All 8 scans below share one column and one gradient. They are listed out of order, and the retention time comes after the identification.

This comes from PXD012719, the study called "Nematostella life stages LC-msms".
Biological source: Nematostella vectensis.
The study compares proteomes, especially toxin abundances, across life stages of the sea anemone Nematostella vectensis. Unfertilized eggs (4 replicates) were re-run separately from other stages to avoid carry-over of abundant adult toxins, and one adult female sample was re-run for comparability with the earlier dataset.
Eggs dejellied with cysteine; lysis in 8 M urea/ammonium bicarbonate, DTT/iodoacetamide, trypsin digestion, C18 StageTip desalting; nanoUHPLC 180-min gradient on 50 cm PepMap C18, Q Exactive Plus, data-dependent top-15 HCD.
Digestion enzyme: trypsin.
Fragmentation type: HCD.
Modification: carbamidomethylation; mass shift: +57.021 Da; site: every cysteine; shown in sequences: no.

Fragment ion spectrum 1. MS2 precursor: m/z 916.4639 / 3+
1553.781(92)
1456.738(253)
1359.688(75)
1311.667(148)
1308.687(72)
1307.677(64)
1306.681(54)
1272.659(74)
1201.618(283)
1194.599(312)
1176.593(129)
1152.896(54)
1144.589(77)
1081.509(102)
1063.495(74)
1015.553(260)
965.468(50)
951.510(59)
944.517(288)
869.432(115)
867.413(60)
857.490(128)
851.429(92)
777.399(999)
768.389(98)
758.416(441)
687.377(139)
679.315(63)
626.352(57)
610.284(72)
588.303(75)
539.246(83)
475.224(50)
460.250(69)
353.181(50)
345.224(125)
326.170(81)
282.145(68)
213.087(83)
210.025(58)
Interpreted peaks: 345.224: y3 +AVR, 460.250: y4 +D, 687.377: y6 +NL, 758.416: y7 +A, 857.490: y8 +V, 944.517: y9 +S, 1015.553: y10 +A, 1144.589: y11 +E, 1201.618: y12 +G, 1272.659: y13 +A, 1359.688: y14 +S, 1456.738: y15 +P, 1553.781: y16 +P, 777.399: y16^2, 869.432: b8, 1081.509: b10 +PD, 1194.599: b11 +L, 768.389: y16-H2O^2, 851.429: b8-H2O, 1063.495: b10-H2O, 1176.593: b11-H2O, 213.087: internal PD, 282.145: internal PPS, 326.170: internal LPD, 353.181: internal PPSA, 539.246: internal PPSAGE
Hits: {"ENKPGETLPDLPPSAGEASVANLDAVR": "99%"}
tR = 93.5 min

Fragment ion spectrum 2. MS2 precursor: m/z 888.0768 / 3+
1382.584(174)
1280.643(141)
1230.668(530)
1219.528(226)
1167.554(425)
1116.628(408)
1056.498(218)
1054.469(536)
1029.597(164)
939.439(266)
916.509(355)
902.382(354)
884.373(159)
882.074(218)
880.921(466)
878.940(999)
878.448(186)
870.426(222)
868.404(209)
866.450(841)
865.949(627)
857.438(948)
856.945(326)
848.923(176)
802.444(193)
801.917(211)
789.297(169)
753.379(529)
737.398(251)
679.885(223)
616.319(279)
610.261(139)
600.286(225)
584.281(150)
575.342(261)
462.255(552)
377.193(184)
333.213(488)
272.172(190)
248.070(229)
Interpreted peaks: 272.172: y2 +PR, 616.319: y5 +GTW, 753.379: y6 +H, 377.193: y6^2, 868.404: y7 +D, 939.439: y8 +A, 1054.469: y9 +D, 1167.554: y10 +L, 584.281: y10^2, 1280.643: y11 +L, 880.921: y15^2, 248.070: b2 +SC, 789.297: b7, 902.382: b8 +L, 1219.528: b11 +PGY, 610.261: b11^2, 1382.584: b12 +Y, 884.373: b8-H2O, 882.074: precursor-H2O^3
Hits: {"SCMATHTLPGYYLLDADHGTWPR": "99%"}
tR = 98.2 min

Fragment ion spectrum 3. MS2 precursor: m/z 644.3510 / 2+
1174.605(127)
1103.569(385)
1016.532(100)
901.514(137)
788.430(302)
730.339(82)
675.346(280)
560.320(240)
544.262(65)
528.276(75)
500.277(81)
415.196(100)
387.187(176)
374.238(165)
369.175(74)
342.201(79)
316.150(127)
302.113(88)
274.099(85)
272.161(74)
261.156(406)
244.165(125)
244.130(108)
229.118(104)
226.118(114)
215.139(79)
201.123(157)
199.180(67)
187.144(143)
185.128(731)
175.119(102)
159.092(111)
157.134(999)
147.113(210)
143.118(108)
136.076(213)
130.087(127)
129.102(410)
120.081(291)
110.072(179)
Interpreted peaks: 147.113: y1 +K, 261.156: y2 +N, 374.238: y3 +I, 560.320: y4 +W, 675.346: y5 +D, 788.430: y6 +L, 901.514: y7 +L, 1016.532: y8 +D, 1103.569: y9 +S, 1174.605: y10 +A, 185.128: b2 +LA, 272.161: b3 +S, 387.187: b4 +D, 500.277: b5 +L, 129.102: y1-H2O, 130.087: y1-NH3, 244.130: y2-NH3, 369.175: b4-H2O, 157.134: a2, 244.165: a3, 201.123: internal DL-CO, 229.118: internal DL, 302.113: internal DW, 316.150: internal SDL, 342.201: internal DLL, 415.196: internal LDW, 159.092: imm(W)
Hits: {"LASDLLDWINK": "99%"}
tR = 119.8 min

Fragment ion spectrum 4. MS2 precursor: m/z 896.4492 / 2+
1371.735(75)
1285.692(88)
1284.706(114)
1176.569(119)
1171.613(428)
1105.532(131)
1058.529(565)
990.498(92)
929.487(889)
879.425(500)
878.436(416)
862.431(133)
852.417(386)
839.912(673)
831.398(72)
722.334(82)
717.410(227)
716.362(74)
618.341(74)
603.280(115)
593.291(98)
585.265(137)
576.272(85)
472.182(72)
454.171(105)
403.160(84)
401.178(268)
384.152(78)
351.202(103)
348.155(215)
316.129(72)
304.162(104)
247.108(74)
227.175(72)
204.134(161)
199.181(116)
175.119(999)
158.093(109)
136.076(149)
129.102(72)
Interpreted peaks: 175.119: y1 +R, 618.341: y5, 717.410: y6 +V, 929.487: y8 +PD, 1058.529: y9 +E, 1171.613: y10 +I, 1284.706: y11 +L, 1371.735: y12 +S, 158.093: y1-NH3, 316.129: b3-H2O, 403.160: b4-H2O, 603.280: b6-H2O, 716.362: b7-H2O, 199.181: internal LI-CO, 227.175: internal LI
Hits: {"EGFSSLIEPDVNVMVR": "99%"}
tR = 116.9 min

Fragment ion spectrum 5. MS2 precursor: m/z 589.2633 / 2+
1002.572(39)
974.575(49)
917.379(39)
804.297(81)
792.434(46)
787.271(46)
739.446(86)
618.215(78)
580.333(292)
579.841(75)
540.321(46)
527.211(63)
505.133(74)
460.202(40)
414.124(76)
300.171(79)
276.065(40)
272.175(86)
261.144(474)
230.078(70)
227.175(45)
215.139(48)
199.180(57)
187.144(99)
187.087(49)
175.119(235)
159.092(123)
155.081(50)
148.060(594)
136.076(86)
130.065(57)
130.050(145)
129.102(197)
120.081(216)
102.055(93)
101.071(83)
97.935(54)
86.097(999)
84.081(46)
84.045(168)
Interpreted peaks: 148.060: y1 +E, 261.144: y2 +L, 230.078: b2 +ND, 505.133: b4 +DC, 618.215: b5 +I, 804.297: b6 +W, 917.379: b7 +I, 130.050: y1-H2O, 787.271: b6-NH3, 199.180: internal IL-CO, 227.175: internal IL, 272.175: internal IW-CO, 276.065: internal DC, 300.171: internal IW, 460.202: internal CIW, 84.045: imm(E-H2O), 86.097: imm(L/I), 102.055: imm(E), 159.092: imm(W)
Hits: {"NDDCIWILE": "99%"}
tR = 131.4 min

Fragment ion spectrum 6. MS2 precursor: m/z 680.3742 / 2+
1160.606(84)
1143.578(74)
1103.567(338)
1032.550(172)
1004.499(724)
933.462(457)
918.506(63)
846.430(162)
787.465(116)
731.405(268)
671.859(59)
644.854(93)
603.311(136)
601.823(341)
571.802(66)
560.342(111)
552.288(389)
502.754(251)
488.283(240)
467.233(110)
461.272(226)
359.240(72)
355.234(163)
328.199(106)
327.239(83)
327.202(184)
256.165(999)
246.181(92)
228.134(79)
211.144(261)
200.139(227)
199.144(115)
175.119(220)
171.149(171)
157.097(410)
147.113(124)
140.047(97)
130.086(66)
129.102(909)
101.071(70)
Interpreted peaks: 147.113: y1 +K, 246.181: y2 +V, 461.272: y4 +SQ, 560.342: y5 +V, 787.465: y7 +NI, 918.506: y8 +M, 1032.550: y9 +N, 1160.606: y10 +Q, 644.854: y11^2 +K, 200.139: b2 +AK, 328.199: b3 +Q, 129.102: y1-H2O, 130.086: y1-NH3, 1143.578: y10-NH3, 571.802: y10-H2O^2, 671.859: precursor-NH3^2, 101.071: imm(Q)
Hits: {"AKQNMNIVSQVK": "99%"}
Probable second peptide in the scan: GVVVASDKDEAIR, charge 2, m/z 679.87; its peaks: 157.097: b2, 175.119: y1, 256.165: b3, 355.234: b4, 359.240: y3, 488.283: y4, 603.311: y5, 731.405: y6, 846.430: y7, 933.462: y8, 1004.499: y9, 1103.567: y10
tR = 50.0 min

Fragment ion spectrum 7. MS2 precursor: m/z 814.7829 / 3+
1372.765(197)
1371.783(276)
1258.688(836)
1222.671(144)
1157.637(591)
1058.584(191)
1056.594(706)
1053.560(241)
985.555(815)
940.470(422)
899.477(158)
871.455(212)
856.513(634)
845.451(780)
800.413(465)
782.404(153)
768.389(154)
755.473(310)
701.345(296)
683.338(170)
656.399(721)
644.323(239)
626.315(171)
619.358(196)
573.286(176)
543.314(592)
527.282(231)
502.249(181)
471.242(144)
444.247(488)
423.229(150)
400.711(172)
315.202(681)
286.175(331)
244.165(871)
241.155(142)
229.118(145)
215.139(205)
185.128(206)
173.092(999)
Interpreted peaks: 244.165: y2 +PK, 315.202: y3 +A, 444.247: y4 +E, 543.314: y5 +V, 656.399: y6 +I, 755.473: y7 +V, 856.513: y8 +T, 985.555: y9 +E, 1056.594: y10 +A, 1157.637: y11 +T, 1258.688: y12 +T, 1371.783: y13 +L, 173.092: b2 +TA, 286.175: b3 +I, 502.249: b5 +TD, 573.286: b6 +A, 644.323: b7 +A, 701.345: b8 +G, 800.413: b9 +V, 871.455: b10 +A, 626.315: b7-H2O, 683.338: b8-H2O, 782.404: b9-H2O, 940.470: b11-H2O, 1053.560: b12-H2O, 185.128: internal AI, 215.139: internal IT, 229.118: internal VE
Hits: {"TAITDAAGVASLLTTAETVIVEAPK": "99%"}
tR = 164.1 min

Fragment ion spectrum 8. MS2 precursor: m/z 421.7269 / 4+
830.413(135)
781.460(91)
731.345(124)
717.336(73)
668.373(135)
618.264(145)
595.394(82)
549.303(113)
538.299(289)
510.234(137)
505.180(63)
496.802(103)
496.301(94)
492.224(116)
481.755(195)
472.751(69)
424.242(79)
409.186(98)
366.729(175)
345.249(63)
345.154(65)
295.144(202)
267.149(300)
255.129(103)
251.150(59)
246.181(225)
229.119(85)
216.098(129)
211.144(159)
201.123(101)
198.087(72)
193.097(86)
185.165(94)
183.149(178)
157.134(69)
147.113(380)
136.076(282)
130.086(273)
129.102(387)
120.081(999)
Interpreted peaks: 147.113: y1 +K, 246.181: y2 +V, 345.249: y3 +V, 595.394: y5 +HL, 366.729: y6^2 +H, 424.242: y7^2 +D, 481.755: y8^2 +D, 538.299: y9^2 +L, 295.144: b2 +FF, 409.186: b3 +N, 510.234: b4 +T, 129.102: y1-H2O, 130.086: y1-NH3, 472.751: y8-H2O^2, 492.224: b4-H2O, 267.149: a2, 198.087: internal NT-H2O, 201.123: internal TV, 216.098: internal NT, 229.119: internal LD, 251.150: internal HL, 505.180: internal DDHH, 120.081: imm(F)
Hits: {"FFNTVLDDHHLVVK": "99%"}
tR = 79.6 min